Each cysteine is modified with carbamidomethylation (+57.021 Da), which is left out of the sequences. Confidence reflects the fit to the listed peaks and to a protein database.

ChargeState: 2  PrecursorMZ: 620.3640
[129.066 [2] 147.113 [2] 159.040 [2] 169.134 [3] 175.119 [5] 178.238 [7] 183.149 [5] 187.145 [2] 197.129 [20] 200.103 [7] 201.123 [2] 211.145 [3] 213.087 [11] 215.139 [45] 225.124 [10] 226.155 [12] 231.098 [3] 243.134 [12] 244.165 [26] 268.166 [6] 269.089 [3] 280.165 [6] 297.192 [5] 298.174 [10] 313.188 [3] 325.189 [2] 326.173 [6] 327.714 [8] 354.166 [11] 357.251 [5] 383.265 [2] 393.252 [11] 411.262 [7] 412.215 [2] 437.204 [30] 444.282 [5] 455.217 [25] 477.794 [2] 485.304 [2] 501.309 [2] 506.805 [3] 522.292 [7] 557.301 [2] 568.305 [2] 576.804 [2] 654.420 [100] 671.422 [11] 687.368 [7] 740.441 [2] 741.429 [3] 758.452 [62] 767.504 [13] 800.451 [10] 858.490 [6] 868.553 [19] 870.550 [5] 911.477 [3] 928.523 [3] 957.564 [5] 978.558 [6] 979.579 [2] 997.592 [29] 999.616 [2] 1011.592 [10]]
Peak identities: 147.113 = y1 +K | 244.165 = y2 +P | 357.251 = y3 +L | 444.282 = y4 +S | 654.420 = y6 +PL | 327.714 = y6^2 | 767.504 = y7 +I | 868.553 = y8 +T | 997.592 = y9 +E | 243.134 = b2 +EI | 226.155 = y2-H2O | 979.579 = y9-H2O | 225.124 = b2-H2O | 354.166 = b3-H2O | 455.217 = b4-H2O | 978.558 = b9-H2O | 215.139 = a2 | 183.149 = internal-IP-CO | 201.123 = internal-LS | 211.145 = internal-IP | 213.087 = internal-ET-H2O | 231.098 = internal-ET | 280.165 = internal-PLS-H2O | 298.174 = internal-PLS | 411.262 = internal-IPLS
Possible peptides:
1) EIETIPLSLPK - 0.99
Modifications: none
Calculated mass: 1238.7122 Da
Explained intensity: 59%
Bonds covered: 8 of 10
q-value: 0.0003
Measured neutral mass: 1238.713 Da

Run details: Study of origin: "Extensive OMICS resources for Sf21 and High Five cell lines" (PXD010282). The study's record names Spodoptera frugiperda and Trichoplusia ni. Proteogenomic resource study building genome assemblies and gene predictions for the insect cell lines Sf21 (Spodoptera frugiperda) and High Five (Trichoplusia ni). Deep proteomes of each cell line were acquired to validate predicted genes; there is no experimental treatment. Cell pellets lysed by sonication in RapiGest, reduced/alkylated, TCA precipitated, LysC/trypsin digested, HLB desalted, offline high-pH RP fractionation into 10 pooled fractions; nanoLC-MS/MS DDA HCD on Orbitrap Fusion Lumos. Experimental condition: strain: High Five; material: cells; extract: tryptic peptides, high pH reversed-phase prefractionated; method: MaxQuant Andromeda peak list, HCD FTMS. Enzymatic digestion was performed using trypsin. Note that fragments of known charge are reported as if singly charged.